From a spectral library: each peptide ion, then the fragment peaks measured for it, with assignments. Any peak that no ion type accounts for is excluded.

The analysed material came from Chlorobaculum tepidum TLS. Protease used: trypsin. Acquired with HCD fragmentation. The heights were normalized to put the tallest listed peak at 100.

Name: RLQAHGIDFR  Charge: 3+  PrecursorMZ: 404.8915
[322.187,100] <y2>, [441.293,71] <a4>, [469.289,48] <b4>, [607.321,35] <y5>, [303.677,19] <b5^2>
[398.251,19] <b3>, [305.160,14] <y2-NH3>, [191.118,11] <b3-NH3^2>, [437.215,10] <y3>, [332.188,10] <b6^2>
[270.192,10] <b2>, [286.140,7] <int GID>, [370.256,7] <a3>, [446.244,7] <b8^2>, [235.108,6] <int DF-CO>
[452.262,6] <b4-NH3>, [253.166,6] <b2-NH3>, [381.224,5] <b3-NH3>, [195.087,5] <int HG>, [550.300,5] <y4>
[744.380,5] <y6>, [372.693,5] <y6^2>, [263.104,4] <int DF>, [663.370,4] <b6>, [423.199,4] <int HGID>
Posterior probability: 0.99

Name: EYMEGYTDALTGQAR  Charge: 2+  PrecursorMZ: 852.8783
[1152.564,100] <y11>, [265.118,87] <a2>, [932.479,71] <y9>, [716.405,69] <y7>, [1281.606,54] <y12>
[293.113,50] <b2>, [1095.541,40] <y10>, [532.285,34] <y5>, [831.432,32] <y8>, [1412.650,28] <y13>
[645.368,23] <y6>, [261.090,23] <int ME>, [431.236,22] <y4>, [318.111,21] <int MEG>, [275.101,18] <b2-H2O>
[1263.588,16] <y12-H2O>, [406.141,15] <b3-H2O>, [515.256,10] <y5-NH3>, [233.095,10] <int ME-CO>, [186.087,8] <int GQ>
Posterior probability: 0.99

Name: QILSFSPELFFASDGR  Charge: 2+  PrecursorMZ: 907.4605
[1138.551,100] <y10>, [1225.583,66] <y11>, [214.155,65] <a2>, [232.140,54] <y2>, [1572.768,44] <y14>
[1459.683,44] <y13>, [912.457,26] <y8>, [1372.661,26] <y12>, [242.150,26] <b2>, [799.372,20] <y7>
[224.139,18] <b2-H2O>, [652.305,15] <y6>, [337.224,12] <b3-H2O>, [227.103,11] <int PE>, [201.123,11] <int LS>
[355.235,10] <b3>, [505.237,10] <y5>, [183.113,8] <int LS-H2O>, [1041.501,8] <y9>, [207.113,8] <int SF-CO>
[424.255,7] <b4-H2O>, [235.108,7] <int SF>, [338.207,6] <b3-NH3>, [340.187,6] <int PEL>, [434.200,6] <y4>
[898.455,5] <precursor-H2O^2>, [487.257,5] <int PELF>, [425.239,5] <b4-NH3>, [209.092,5] <int PE-H2O>, [1120.538,5] <y10-H2O>
[314.135,5] <int SPE>, [442.269,4] <b4>, [225.123,4] <b2-NH3>, [1207.580,4] <y11-H2O>, [1555.745,4] <y14-NH3>
[304.130,4] <int SFS-H2O>, [185.092,4] <int SP>, [569.782,4] <y10^2>, [199.108,4] <int PE-CO>, [322.141,3] <int SFS>
Posterior probability: 0.99